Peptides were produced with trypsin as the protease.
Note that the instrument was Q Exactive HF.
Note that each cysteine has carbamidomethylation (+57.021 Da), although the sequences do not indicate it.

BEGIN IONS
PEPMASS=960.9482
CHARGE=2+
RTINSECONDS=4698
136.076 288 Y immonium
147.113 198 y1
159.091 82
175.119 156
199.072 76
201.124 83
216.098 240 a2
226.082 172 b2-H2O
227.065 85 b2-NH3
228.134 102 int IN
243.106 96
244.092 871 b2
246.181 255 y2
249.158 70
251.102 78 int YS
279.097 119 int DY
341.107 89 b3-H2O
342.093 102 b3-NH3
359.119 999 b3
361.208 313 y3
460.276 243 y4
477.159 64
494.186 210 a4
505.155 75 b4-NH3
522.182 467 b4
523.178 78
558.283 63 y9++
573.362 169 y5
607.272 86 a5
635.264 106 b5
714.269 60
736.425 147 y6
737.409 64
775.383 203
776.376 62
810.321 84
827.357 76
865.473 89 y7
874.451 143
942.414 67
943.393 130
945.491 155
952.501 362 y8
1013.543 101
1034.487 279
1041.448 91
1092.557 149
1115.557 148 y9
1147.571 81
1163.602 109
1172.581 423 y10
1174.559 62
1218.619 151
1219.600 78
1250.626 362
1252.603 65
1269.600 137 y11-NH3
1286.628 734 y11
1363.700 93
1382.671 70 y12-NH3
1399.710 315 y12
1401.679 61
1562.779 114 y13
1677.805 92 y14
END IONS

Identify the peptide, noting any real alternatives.
1) NEDYINGYSEYLVDVK, probability 99%

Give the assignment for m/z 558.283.
m/z 558.283 is y9++: the last 9 residues (YSEYLVDVK), charge 2+.

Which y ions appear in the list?
y1, y2, y3, y4, y5, y6, y7, y8, y9, y10, y11, y12, y13 and y14.

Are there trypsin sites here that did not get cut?
None.